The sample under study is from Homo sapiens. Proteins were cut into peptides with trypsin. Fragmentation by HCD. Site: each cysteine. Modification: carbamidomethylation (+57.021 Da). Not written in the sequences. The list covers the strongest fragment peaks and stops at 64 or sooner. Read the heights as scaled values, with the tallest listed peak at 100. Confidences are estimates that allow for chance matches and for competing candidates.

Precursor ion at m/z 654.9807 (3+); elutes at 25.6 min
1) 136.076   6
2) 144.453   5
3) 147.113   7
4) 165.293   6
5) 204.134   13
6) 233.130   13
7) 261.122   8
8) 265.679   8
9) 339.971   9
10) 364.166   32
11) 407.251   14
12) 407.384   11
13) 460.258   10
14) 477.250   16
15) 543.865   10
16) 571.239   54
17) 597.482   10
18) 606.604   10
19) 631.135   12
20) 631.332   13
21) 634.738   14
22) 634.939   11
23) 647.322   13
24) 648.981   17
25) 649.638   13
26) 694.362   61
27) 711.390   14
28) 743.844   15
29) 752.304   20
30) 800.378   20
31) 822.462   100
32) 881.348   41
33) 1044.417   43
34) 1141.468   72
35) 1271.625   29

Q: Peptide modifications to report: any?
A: None to report.

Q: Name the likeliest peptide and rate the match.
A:
1. RIHTGEKPYECDICGK: confident

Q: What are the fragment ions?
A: 136.08 -> Imm-Y; 147.11 -> y1; 204.13 -> y2; 233.13 -> int PY-28; 261.12 -> int PY; 364.17 -> y3; 407.25 -> b3; 460.26 -> b8^2; 477.25 -> y4; 571.24 -> y9^2; 648.98 -> precursor-18^3; 694.36 -> b6; 743.84 -> b12^2; 752.30 -> y6; 800.38 -> b13^2; 822.46 -> b7; 881.35 -> y7; 1044.42 -> y8; 1141.47 -> y9

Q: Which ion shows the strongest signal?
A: You are looking at b7 at m/z 822.462, which corresponds to the first 7 residues (RIHTGEK), charge 1+.

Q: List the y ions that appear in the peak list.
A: y1, y2, y3, y4, y6, y7, y8 and y9.

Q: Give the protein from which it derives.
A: Zinc finger protein 62 homolog (ZFP62, Q8NB50), residues 273 to 288 (shared; other genes: 1).

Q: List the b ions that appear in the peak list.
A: b3, b6, b7, b8, b12 and b13.